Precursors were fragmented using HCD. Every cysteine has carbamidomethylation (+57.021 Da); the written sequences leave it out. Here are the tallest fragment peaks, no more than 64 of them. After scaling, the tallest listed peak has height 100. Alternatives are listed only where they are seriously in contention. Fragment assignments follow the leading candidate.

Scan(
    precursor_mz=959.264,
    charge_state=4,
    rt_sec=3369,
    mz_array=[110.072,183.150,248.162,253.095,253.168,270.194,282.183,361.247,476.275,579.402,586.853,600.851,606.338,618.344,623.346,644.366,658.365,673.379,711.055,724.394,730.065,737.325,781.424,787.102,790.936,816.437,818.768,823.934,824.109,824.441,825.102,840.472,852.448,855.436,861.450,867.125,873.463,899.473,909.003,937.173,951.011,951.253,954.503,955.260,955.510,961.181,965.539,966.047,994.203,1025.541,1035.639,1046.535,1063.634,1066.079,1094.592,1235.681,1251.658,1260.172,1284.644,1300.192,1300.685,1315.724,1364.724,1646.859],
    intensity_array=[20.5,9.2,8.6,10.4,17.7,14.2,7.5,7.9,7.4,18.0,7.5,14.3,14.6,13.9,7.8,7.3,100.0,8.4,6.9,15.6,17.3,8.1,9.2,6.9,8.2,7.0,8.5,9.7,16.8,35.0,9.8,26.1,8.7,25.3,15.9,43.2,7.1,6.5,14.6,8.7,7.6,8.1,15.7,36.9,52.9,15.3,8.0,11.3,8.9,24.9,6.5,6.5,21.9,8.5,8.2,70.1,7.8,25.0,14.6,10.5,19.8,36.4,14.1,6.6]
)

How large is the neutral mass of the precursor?
Mass (neutral) 3833.027 Da, computed as (m/z − 1.00728) × 4.

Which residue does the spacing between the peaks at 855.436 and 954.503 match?
It works out to 99.067, which fits valine (V) (residue mass 99.068).

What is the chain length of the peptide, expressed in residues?
It has 36 residues.

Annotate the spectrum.
y2 248.162, y3 361.247, y4 476.275, y5 623.346, y6 724.394, y7 855.436, y8 954.503, y9 1025.541, y11 1235.681, y11 2+ 618.344, y12 1364.724, y15 1646.859, y15 2+ 823.934, y16 2+ 852.448, y24 2+ 1260.172, b2 270.194, b5 579.402, b10 1063.634, b11 2+ 600.851, b12 1315.724, b12 2+ 658.365, b15 2+ 790.936, b16 2+ 840.472, b17 2+ 909.003, b17 3+ 606.338, b18 2+ 965.539, b20 2+ 1066.079, b20 3+ 711.055, b21 2+ 1094.592, b21 3+ 730.065, b23 3+ 781.424, b24 3+ 824.109, b25 2+ 1300.192, b25 3+ 867.125, b26 3+ 899.473, b27 3+ 937.173, y24-NH3 2+ 1251.658, b2-NH3 253.168, a10 1035.639, internal HD 253.095, internal PIA 282.183, imm(H) 110.072, b24 3+ iso1 824.441, b18 2+ iso1 966.047, b25 2+ iso1 1300.685

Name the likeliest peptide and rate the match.
LRPVLPTQSAHDPPAVHLSNGPGQEPIAVMTFDLTK (99%)

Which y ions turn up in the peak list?
y2, y3, y4, y5, y6, y7, y8, y9, y11, y12, y15, y16 and y24.

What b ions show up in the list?
b2, b5, b10, b11, b12, b15, b16, b17, b18, b20, b21, b23, b24, b25, b26 and b27.

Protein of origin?
Sex hormone-binding globulin (SHBG, P04278), residues 30 to 65.

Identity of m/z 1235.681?
The signal at m/z 1235.681 is annotated y11: the last 11 residues (PIAVMTFDLTK), charge 1+.